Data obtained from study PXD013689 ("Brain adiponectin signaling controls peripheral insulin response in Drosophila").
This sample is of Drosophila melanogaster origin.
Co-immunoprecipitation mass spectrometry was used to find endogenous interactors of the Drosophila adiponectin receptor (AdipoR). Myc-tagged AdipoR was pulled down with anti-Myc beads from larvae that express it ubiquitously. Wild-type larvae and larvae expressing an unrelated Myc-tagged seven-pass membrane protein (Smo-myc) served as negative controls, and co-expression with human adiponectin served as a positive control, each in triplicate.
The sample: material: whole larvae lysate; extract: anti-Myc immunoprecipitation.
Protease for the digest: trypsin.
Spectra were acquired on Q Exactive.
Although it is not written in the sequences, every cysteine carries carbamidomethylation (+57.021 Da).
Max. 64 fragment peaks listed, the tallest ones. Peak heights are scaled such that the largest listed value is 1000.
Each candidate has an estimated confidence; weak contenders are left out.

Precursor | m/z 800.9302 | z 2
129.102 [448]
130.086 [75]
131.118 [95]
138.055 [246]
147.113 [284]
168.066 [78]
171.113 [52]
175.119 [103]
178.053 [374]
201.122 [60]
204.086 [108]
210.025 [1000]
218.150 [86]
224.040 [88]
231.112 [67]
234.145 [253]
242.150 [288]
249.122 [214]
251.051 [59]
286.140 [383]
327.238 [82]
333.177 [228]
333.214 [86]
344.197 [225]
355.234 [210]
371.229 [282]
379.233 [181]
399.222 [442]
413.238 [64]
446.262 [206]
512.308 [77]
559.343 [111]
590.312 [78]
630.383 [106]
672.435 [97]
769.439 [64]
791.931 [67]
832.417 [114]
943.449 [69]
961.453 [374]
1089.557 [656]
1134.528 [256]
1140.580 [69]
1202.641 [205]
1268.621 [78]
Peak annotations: 147.113 (y1 +K), 234.145 (y2 +S), 333.214 (y3 +V), 590.312 (y5 +EQ), 832.417 (y7 +QN), 961.453 (y8 +E), 1089.557 (y9 +K), 1202.641 (y10 +I), 171.113 (b2 +IG), 286.140 (b3 +D), 399.222 (b4 +L), 512.308 (b5 +I), 769.439 (b7 +KE), 1140.580 (b10 +QNE), 129.102 (y1-18), 130.086 (y1-17), 943.449 (y8-18), 371.229 (a4), 791.931 (parent-18^2+)
Sequence: IGDLIKEQNEQVSK (secure)
Mass error: -0.6 ppm; Backbone bonds with an ion: 11 of 13; Taxon: Drosophila melanogaster